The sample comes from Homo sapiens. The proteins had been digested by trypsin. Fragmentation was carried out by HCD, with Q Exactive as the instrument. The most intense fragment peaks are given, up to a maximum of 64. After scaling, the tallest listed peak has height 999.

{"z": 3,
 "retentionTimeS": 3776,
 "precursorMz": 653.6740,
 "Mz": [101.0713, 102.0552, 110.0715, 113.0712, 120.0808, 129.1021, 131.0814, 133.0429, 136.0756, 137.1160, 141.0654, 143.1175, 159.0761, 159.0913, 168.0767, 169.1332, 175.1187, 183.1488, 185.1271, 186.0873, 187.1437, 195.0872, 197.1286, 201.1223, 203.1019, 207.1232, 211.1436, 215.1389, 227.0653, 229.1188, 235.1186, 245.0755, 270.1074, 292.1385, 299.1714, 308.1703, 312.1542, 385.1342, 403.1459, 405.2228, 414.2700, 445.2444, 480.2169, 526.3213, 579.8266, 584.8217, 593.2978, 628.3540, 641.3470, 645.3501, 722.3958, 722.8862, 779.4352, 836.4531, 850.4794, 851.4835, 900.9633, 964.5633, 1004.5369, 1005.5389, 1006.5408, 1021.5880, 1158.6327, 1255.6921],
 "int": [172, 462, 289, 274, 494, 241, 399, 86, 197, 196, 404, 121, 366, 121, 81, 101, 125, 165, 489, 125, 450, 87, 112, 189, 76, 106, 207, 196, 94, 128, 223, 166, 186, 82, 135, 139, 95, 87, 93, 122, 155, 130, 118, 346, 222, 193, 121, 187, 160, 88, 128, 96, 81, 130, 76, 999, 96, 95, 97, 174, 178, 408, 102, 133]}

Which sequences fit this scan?
GTEDITSPHGIPLDLLDR[+10.0083]
Posterior probability: 99%

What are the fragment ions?
185.1271 y1, 207.1232 y3++, 526.3213 y4, 641.3470 y5, 851.4835 y7, 964.5633 y8, 1021.5880 y9, 1158.6327 y10, 579.8266 y10++, 1255.6921 y11, 628.3540 y11++, 722.3958 y13++, 836.4531 y15++, 900.9633 y16++, 159.0761 b2, 403.1459 b4, 141.0654 b2-H2O, 270.1074 b3-H2O, 385.1342 b4-H2O, 131.0814 a2, 183.1488 internal IP-CO, 187.1437 internal IT-CO, 195.0872 internal HG, 197.1286 internal IT-H2O, 201.1223 internal DI-CO, 211.1436 internal IP, 215.1389 internal IT, 227.0653 internal ED-H2O, 229.1188 internal DI, 235.1186 internal PH, 245.0755 internal ED, 292.1385 internal PHG, 308.1703 internal HGI, 405.2228 internal PHGI, 102.0552 immonium E, 110.0715 immonium H

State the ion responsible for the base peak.
m/z 851.4835, ion y7, the last 7 residues (PLDLLDR), charge 1+.

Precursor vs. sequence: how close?
The calculated m/z comes out at 653.6734, for an error of +0.9 ppm.

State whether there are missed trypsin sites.
Missed cleavages: none.